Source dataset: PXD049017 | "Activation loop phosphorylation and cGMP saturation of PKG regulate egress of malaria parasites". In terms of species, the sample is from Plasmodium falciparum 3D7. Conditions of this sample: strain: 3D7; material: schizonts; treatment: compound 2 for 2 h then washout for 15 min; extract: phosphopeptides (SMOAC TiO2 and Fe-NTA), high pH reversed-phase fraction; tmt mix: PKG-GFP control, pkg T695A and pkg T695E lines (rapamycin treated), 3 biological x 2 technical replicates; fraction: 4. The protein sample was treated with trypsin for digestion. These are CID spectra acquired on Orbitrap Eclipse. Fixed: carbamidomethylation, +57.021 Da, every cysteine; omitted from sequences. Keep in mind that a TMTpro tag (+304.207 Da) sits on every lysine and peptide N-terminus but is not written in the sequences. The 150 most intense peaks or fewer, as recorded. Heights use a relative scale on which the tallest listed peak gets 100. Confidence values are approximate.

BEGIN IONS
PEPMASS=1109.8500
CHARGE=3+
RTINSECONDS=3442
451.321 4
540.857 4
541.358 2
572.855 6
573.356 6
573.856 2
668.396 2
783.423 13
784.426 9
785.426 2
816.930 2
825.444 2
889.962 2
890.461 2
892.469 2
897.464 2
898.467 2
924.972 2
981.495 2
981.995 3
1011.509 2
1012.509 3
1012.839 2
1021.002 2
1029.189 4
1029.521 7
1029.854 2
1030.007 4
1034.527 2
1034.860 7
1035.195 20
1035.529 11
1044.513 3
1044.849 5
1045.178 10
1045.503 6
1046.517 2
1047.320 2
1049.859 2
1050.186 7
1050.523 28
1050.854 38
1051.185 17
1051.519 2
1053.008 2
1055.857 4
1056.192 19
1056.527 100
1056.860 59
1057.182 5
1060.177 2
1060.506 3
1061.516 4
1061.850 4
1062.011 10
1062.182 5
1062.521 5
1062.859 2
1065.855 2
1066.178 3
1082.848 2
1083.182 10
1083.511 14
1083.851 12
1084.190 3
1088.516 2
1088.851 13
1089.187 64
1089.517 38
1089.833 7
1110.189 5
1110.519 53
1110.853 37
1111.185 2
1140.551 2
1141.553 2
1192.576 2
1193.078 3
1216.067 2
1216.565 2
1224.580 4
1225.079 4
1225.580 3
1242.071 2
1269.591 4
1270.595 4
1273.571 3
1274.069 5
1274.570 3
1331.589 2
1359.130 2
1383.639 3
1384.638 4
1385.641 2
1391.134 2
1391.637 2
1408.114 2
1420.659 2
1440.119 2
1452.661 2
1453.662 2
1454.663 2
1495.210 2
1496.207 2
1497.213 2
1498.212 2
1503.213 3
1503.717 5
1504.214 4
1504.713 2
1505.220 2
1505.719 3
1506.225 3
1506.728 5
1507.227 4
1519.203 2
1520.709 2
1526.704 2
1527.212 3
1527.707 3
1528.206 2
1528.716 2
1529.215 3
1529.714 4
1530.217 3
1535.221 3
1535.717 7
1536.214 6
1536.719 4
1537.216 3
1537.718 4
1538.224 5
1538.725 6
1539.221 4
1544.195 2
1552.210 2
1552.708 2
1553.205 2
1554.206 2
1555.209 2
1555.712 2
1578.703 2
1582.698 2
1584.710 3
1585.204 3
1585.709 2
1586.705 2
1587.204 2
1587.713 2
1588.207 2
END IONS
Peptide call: SYLDNNEENS(ph)EQM(ox)NDNM(ox)KK (fairly high, 90%)
Chemical formula: C115[13C]21H219N30[15N]6O53PS2
Calculated mass: 3326.5254 Da
Precursor error: +0.8 ppm
Bond coverage: 9 of 18
Source protein: Chromatin remodeling protein (PF3D7_1104200, Q8IIW0)
Location: 123-141
Taxon: Plasmodium falciparum
Stretches of unproven order: S1-L3, S10-D15, N16-K18
Peak labels: y1+ = 451.321; y4++ = 572.855; b3+ = 668.396; b4+ = 783.423; b5+ = 897.464; b6+ = 1011.509; b7+ = 1140.551; b8+ = 1269.591; b9+ = 1383.639; y4-CH4SO++ = 540.857; b10-H3PO4+ = 1452.661; precursor-CH4SO+++ = 1088.516; y4-CH4SO++ isotope = 541.358; y4++ isotope = 573.356; y4++ 2nd isotope = 573.856; b4+ isotope = 784.426; b4+ 2nd isotope = 785.426; b5+ isotope = 898.467; b7+ isotope = 1141.553; b8+ isotope = 1270.595; b9+ isotope = 1384.638; b9+ 2nd isotope = 1385.641; b10-H3PO4+ isotope = 1453.662; b10-H3PO4+ 2nd isotope = 1454.663